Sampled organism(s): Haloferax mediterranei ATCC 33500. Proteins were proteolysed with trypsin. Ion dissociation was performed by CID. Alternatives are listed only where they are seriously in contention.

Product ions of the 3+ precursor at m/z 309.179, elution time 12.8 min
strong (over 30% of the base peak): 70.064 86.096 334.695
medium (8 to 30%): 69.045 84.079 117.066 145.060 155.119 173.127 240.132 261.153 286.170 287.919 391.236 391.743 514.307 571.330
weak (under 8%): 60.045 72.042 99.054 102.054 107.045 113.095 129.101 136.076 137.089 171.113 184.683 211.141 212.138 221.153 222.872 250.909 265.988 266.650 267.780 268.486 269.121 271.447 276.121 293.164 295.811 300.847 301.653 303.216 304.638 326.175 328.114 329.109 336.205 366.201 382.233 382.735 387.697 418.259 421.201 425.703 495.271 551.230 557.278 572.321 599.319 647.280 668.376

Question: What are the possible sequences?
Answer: GSLPGPNKR [99%]

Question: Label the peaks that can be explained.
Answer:
m/z 60.05: imm(S)
m/z 70.06: imm(P)
m/z 84.08: imm(K-NH3)
m/z 86.10: imm(L/I)
m/z 117.07: a2
m/z 145.06: b2
m/z 240.13: b3-H2O
m/z 269.12: internal GPN
m/z 286.17: y5++
m/z 303.22: y2
m/z 334.70: y6++
m/z 391.24: y7++
m/z 514.31: y4
m/z 571.33: y5
m/z 668.38: y6